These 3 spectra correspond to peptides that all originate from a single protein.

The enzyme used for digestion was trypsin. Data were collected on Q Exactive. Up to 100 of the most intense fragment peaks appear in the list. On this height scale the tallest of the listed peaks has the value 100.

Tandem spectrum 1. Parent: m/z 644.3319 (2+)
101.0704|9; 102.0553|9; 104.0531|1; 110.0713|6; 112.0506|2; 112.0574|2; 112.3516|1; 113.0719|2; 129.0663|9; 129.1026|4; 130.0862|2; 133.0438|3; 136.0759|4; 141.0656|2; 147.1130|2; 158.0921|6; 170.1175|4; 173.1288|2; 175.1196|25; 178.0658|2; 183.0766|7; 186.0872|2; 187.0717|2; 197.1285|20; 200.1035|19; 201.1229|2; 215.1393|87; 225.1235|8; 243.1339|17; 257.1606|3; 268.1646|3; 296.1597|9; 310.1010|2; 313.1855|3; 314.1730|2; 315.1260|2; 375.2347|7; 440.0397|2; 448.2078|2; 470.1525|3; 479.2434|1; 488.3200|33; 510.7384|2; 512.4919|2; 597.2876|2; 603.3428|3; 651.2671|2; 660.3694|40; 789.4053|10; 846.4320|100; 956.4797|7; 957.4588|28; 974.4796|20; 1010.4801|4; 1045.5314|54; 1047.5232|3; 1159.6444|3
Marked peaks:
- y1, 175.1196
- y3, 375.2347
- y4, 488.3200
- y5, 603.3428
- y6, 660.3694
- y7, 789.4053
- y8, 846.4320
- y9, 974.4796
- y10, 1045.5314
- b2, 243.1339
- b3, 314.1730
- y1-NH3, 158.0921
- y2-NH3, 257.1606
- y9-H2O, 956.4797
- y9-NH3, 957.4588
- y9-NH3^2+, 479.2434
- b2-H2O, 225.1235
- b3-H2O, 296.1597
- a1, 102.0553
- a2, 215.1393
- internal TV-CO, 173.1288
- internal QG, 186.0872
- internal GE, 187.0717
- internal AQ, 200.1035
- internal TV, 201.1229
- internal IAQ, 313.1855
- immonium Q, 101.0704
Best hit: EIAQGEGDLTVR, 0.99

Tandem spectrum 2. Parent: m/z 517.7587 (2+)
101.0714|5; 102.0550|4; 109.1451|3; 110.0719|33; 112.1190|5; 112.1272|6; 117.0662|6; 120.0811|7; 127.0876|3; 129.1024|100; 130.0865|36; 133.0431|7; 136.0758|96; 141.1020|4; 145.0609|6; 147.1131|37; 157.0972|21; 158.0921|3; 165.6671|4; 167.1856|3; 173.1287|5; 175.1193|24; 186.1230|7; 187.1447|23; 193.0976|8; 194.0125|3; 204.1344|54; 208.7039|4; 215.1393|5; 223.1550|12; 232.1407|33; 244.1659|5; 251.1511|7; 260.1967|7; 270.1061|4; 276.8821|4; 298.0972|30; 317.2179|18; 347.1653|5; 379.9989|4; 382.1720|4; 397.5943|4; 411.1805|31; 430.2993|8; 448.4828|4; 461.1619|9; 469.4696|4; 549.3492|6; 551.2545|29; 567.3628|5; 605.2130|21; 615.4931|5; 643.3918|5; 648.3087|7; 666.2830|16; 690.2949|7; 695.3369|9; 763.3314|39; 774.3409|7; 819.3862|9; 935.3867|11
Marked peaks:
- y1, 147.1131
- y2, 204.1344
- y3, 317.2179
- y4, 430.2993
- y5, 567.3628
- b2, 145.0609
- b5, 605.2130
- y1-H2O, 129.1024
- y1-NH3, 130.0865
- y2-H2O, 186.1230
- a2, 117.0662
- internal C[Carbamidomethyl]HI, 411.1805
- internal YC[Carbamidomethyl]H, 461.1619
- immonium H, 110.0719
- immonium C(cam), 133.0431
- immonium Y, 136.0758
Best hit: SGYC[Carbamidomethyl]HIIGK, 0.99

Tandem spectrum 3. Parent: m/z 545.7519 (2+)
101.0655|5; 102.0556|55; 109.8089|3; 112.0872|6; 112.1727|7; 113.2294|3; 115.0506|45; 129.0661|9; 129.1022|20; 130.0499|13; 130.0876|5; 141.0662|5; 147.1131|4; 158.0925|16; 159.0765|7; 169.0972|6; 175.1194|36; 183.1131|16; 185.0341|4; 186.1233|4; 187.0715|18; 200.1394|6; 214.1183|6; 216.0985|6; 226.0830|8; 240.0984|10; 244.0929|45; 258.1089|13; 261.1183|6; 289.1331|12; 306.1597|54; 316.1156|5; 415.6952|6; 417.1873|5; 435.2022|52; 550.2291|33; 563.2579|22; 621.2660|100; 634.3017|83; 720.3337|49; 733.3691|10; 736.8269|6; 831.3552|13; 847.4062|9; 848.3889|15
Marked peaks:
- y1, 175.1194
- y2, 306.1597
- y3, 435.2022
- y4, 563.2579
- y5, 634.3017
- y6, 733.3691
- y7, 847.4062
- b2, 115.0506
- b3, 244.0929
- y1-NH3, 158.0925
- y2-NH3, 289.1331
- y3-H2O, 417.1873
- y7-NH3^2+, 415.6952
- b3-H2O, 226.0830
- a3, 216.0985
- internal GE-CO, 159.0765
- internal NV-CO, 186.1233
- internal GE, 187.0715
- internal NV, 214.1183
- internal QE-H2O, 240.0984
- internal QE, 258.1089
- immonium E, 102.0556
- immonium R-NH3, 112.0872
Best hit: GGENVAQEMR, 0.99
Likely interfering peptide: GGEQVADEMR (2+, m/z 546.24): y4 550.2291, y5 621.2660, y6 720.3337, y7 848.3889

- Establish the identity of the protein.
  Methyl-accepting chemotaxis protein (TPE_1170, S5ZU28, Treponema pedis).

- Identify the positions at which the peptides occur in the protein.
  SGYCHIIGK (175-183), EIAQGEGDLTVR (308-319), GGENVAQEMR (618-627).

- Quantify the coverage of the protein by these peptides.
  Coverage: 31 of 680 residues, 5%.